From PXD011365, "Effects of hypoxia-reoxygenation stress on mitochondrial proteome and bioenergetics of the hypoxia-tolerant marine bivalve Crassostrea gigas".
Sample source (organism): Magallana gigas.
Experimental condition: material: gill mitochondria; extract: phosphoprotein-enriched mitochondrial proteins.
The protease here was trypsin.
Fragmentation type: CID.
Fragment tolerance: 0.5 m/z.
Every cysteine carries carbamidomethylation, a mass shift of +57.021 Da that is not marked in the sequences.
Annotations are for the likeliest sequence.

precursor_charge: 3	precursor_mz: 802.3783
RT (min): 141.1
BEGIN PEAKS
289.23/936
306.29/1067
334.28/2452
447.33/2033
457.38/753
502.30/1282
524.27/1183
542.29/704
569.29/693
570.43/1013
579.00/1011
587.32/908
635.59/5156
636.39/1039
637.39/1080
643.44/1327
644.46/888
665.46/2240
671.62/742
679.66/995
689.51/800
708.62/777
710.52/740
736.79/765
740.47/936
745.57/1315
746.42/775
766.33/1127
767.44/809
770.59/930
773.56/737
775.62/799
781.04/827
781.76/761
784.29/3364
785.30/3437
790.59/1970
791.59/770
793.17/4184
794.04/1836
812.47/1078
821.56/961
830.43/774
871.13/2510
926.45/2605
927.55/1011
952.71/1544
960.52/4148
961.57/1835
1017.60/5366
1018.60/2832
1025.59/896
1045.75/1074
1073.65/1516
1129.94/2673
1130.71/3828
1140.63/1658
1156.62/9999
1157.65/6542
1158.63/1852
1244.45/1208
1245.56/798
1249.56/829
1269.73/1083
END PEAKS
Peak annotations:
502.30 y4+
665.46 y5+ +Y
812.47 y6+ +F
926.45 y7+ +N
1025.59 y8+ +V
1156.62 y9+ +M
579.00 y9++
643.44 y10++ +E
766.33 y13++ +TSG
830.43 y14++ +E
1045.75 y18++
1249.56 b12+
740.47 b14++ +MV
952.71 b17++ +NFY
1073.65 b19++ +NQ
1129.94 b20++ +L
821.56 y14-H2O++
542.29 b5-H2O+
871.13 b16++ or y15-H2O++
927.55 y7+ isotope
1157.65 y9+ isotope
Best hit: TTIDESVETSGEMVNFYNQLK
Match confidence: 99%
PTMs: none
Share of listed intensity explained: 37%
Bond coverage: 12 of 20
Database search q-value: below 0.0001